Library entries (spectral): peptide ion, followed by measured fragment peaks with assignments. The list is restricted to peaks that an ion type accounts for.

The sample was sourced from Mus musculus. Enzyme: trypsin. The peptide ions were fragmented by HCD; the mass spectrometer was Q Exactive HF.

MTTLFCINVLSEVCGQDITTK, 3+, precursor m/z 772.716
205.1008, 120 a2+
233.0957, 138 b2+
248.1605, 135 y2+
316.1326, 244 b3-H2O+
331.1430, 95 CIN internal
349.2079, 350 y3+
462.2921, 139 y4+
577.3211, 118 y5+
762.3993, 452 y7+
865.4083, 999 y8+
924.4329, 198 b8+
964.4769, 406 y9+
1023.4982, 238 b9+
1093.5192, 209 y10+
1180.5520, 563 y11+
1293.6379, 164 y12+
Probability correct: 99%

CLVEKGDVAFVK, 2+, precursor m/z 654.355
120.0811, 759 imm. F
129.1025, 999 y1-H2O+
130.0866, 365 y1-NH3+
147.1132, 719 y1+
189.1060, 691 a2+
217.1005, 769 b2+
229.1184, 75 VE internal
240.1346, 385 EK-H2O internal
246.1819, 316 y2+
258.1450, 97 EK internal
316.1696, 377 b3+
343.1614, 81 GDVA internal
393.2505, 95 y3+
464.2857, 102 y4+
546.3083, 88 y10++
563.3547, 134 y5+
678.3818, 68 y6+
717.3976, 90 y7-H2O+
735.4037, 691 y7+
745.3554, 92 b7+
844.4193, 82 b8+
863.4948, 376 y8+
915.4610, 274 b9+
992.5413, 371 y9+
Probability correct: 99%